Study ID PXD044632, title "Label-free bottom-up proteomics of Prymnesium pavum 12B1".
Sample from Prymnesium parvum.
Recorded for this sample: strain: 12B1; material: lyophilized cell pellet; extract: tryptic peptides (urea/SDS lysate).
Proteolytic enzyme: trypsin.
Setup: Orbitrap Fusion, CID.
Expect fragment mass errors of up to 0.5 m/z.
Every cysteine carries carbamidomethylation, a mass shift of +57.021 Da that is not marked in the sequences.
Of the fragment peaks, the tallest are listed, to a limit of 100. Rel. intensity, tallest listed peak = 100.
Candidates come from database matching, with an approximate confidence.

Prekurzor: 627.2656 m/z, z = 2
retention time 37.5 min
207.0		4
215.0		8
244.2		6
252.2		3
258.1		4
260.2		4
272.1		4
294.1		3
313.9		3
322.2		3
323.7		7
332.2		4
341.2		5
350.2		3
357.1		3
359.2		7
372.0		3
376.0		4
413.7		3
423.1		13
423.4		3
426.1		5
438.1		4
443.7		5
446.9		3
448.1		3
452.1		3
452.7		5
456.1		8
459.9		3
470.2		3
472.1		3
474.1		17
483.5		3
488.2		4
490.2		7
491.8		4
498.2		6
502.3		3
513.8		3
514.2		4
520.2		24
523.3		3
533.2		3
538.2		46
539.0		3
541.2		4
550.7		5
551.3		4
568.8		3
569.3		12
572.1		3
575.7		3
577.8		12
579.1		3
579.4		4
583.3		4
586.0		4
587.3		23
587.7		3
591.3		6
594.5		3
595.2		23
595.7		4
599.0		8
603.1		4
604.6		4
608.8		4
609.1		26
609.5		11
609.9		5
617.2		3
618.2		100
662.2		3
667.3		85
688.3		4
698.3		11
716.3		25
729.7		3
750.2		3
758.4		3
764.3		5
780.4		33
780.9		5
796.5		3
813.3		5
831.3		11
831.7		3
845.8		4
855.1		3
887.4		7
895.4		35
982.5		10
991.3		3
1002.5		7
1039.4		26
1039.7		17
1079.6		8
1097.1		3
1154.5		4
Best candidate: VDGSDLEDTM(ox)R (confidence 0.99)
PTMs: oxidation on M10; Elemental formula: C48H80N14O23S; Monoisotopic mass: 1252.5241 Da; Mass error: -6.0 ppm; Explained intensity: 60%; Bond coverage: 9 of 10; Measured neutral mass: 1252.517 Da; Order not fixed by the main ion series: M10-R11
Fragment assignments: 322.2 = y2, 423.1 = y3, 538.2 = y4, 667.3 = y5, 780.4 = y6, 895.4 = y7, 982.5 = y8, 1039.4 = y9, 1154.5 = y10, 577.8 = y10^2, 215.0 = b2, 272.1 = b3, 359.2 = b4, 474.1 = b5, 587.3 = b6, 716.3 = b7, 831.3 = b8, 341.2 = b4-18, 456.1 = b5-18, 569.3 = b6-18, 698.3 = b7-18, 813.3 = b8-18, 244.2 = a3, 520.2 = y4-18 or y9^2, 618.2 = precursor-18^2